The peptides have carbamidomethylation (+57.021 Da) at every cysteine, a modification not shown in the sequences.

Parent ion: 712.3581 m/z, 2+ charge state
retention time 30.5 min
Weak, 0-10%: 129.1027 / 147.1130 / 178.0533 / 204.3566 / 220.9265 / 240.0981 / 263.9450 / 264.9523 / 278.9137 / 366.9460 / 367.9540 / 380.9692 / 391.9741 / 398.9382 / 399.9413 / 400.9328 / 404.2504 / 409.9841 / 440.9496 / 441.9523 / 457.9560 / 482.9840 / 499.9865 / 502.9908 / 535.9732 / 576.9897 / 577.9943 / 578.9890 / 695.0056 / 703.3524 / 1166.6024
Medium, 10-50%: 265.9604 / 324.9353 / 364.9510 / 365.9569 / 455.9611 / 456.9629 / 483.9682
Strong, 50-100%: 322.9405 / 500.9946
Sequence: EQYDKLQDGSIK (confidence 0.60); alternatively none of these (confidence 0.40)
What each peak is:
129.1027	y_1-H2O
147.1130	y_1
240.0981	b_2-H2O
404.2504	y_4
703.3524	p-H2O++
1166.6024	y_10

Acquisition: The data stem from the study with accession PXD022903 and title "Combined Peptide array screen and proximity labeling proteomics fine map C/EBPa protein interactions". The sample was taken from Homo sapiens. Recorded for this sample: strain: NB4; material: cells; extract: neutravidin pulldown of biotinylated proteins; method: BioID, label-free DDA, Q Exactive HF-X. Digestion protease: trypsin. Fragmentation was done with HCD.